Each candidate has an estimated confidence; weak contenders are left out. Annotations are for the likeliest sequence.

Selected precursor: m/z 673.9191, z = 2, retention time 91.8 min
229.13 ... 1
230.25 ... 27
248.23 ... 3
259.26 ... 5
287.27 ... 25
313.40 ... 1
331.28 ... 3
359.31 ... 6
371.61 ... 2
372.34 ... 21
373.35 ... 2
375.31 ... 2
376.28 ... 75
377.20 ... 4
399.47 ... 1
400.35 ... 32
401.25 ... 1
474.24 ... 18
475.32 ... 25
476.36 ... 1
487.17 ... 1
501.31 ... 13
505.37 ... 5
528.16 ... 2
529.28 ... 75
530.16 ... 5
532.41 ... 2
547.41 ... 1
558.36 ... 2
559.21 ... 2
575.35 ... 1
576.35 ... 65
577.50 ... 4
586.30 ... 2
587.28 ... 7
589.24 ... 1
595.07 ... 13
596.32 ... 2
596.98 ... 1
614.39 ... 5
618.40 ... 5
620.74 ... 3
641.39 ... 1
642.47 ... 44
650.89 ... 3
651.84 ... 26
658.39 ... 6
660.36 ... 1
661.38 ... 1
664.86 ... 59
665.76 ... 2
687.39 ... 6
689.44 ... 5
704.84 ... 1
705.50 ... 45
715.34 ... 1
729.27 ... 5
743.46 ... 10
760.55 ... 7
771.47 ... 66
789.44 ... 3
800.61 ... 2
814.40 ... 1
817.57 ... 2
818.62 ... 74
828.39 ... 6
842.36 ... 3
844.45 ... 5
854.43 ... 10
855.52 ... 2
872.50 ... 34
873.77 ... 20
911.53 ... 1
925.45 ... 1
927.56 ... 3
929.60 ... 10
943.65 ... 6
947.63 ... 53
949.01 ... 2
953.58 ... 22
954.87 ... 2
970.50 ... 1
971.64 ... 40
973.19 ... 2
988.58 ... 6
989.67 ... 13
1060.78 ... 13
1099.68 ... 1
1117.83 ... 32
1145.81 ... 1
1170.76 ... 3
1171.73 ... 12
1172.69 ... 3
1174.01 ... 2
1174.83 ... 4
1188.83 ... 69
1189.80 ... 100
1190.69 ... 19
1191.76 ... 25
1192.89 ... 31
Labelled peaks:
- y1, 376.28
- y2, 475.32
- y3, 576.35
- y4, 705.50
- y5, 818.62
- y6, 947.63
- y6++, 474.24
- y7, 1060.78
- b1, 287.27
- b2, 400.35
- b3, 529.28
- b4, 642.47
- b5, 771.47
- b6, 872.50
- b7, 971.64
- y1-NH3, 359.31
- y4-H2O, 687.39
- y6-H2O, 929.60
- b7-H2O, 953.58
- a1, 259.26
- a2, 372.34
- a3, 501.31
- a5, 743.46
- a7, 943.65
- precursor-H2O++, 664.86
- y1 M+1, 377.20
- b2 M+1, 401.25
- y2 M+1, 476.36
- b3 M+1, 530.16
- y3 M+1, 577.50
Possible identities:
* (+229.16)-GIELETVK(+229.16) 99%
Modifications: a TMT 6/10/11-plex tag on the N-terminus and a TMT 6/10/11-plex tag on K8
Chemical formula: C55[13C]8H109N11[15N]2O18
Precursor error: +1.0 ppm
Cleavages seen: 7 of 7
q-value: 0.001
Protein match: 77 kDa echinoderm microtubule-associated protein (PAPYR_3191, A0ABQ8UN01)
Organism: Paratrimastix pyriformis
Neutral mass: 1345.824 Da

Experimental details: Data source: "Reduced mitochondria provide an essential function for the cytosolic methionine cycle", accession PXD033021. organism=Paratrimastix pyriformis. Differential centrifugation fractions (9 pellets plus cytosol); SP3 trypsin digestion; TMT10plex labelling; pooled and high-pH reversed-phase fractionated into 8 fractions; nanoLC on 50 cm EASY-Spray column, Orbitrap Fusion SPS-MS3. Experimental condition: material: cells; tmt channels: differential centrifugation subcellular fractions (LOPIT). Digestion was done with trypsin. Acquisition details: instrument Orbitrap Fusion, fragmentation CID. MS2 resolution: low (0.5 m/z tolerance).